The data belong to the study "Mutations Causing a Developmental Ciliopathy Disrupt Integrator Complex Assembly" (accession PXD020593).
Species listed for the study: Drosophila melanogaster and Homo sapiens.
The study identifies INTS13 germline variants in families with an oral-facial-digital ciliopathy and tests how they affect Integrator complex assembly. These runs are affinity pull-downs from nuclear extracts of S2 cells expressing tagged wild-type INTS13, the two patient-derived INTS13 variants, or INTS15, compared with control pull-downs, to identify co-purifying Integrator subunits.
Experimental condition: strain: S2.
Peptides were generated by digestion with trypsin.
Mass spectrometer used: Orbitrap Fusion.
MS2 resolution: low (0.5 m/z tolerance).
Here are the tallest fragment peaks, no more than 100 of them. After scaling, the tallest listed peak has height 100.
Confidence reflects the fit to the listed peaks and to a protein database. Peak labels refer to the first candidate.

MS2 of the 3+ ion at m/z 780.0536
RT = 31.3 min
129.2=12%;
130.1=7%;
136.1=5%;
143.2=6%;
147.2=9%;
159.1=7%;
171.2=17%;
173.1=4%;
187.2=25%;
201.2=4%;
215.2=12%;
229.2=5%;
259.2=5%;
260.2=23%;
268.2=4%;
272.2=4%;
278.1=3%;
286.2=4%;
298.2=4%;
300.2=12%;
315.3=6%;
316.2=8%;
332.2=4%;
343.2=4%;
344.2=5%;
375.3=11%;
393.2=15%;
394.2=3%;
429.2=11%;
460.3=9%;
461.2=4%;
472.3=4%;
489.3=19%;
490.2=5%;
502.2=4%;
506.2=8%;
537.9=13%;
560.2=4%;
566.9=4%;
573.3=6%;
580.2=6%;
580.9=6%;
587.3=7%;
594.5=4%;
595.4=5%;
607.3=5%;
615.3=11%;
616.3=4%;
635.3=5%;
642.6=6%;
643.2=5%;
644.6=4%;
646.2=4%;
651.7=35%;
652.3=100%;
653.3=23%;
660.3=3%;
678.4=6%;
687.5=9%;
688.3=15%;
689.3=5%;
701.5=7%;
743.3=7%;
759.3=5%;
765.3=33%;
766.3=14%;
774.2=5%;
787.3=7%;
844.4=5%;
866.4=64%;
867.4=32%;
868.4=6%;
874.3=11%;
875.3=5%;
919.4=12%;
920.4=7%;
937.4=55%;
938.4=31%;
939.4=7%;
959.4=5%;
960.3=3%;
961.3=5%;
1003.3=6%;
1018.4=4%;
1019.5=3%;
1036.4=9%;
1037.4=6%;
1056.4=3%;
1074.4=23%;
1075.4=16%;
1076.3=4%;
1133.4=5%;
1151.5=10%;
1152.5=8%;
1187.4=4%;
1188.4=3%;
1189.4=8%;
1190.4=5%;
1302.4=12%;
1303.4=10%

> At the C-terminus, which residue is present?
K, that is, lysine.

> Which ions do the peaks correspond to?
y1 +K at 147.2, y2 +L at 260.2, y3 +D at 375.3, y4 +N at 489.3, y5 +Y at 652.3, y6 +L at 765.3, y7 +T at 866.4, y8 +A at 937.4, y9 +V at 1036.4, y10 +D at 1151.5, b2 +LG at 171.2, b3 +E at 300.2, b4 +E at 429.2, b4++ at 215.2, b5 +W at 615.3, b6 +K at 743.3, b7 +T at 844.4, b8 +D at 959.4, b9 +D at 1074.4, b9++ at 537.9, b10 +I at 1187.4, b10++ at 594.5, b11 +D at 1302.4, b11++ at 651.7, b12++ +V at 701.5, b14++ +AT at 787.3, y1-H2O at 129.2, y4-NH3 at 472.3, y8-H2O at 919.4, b9-H2O at 1056.4, a3 at 272.2, imm(Y) at 136.1, imm(W) at 159.1, y4 M+1 at 490.2, b5 M+1 at 616.3, y5 M+1 at 653.3, y6 M+1 at 766.3, y7 M+1 at 867.4, y8-H2O M+1 at 920.4, y8 M+1 at 938.4, b8 M+1 at 960.3, y9 M+1 at 1037.4, b9 M+1 at 1075.4, y10 M+1 at 1152.5, b10 M+1 at 1188.4, b11 M+1 at 1303.4

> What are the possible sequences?
LGEEWKTDDIDVATLYNDLK, near certain, 99%

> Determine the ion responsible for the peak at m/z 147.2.
Assignment for m/z 147.2: y1, i.e. the last residue (K), charge 1+.

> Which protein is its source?
Blanks (blanks, Q9VRL8, Drosophila melanogaster), residues 215 to 234.

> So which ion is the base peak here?
It is y5 at m/z 652.3: the last 5 residues (YNDLK), charge 1+.

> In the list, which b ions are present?
b2, b3, b4, b5, b6, b7, b8, b9, b10, b11, b12 and b14.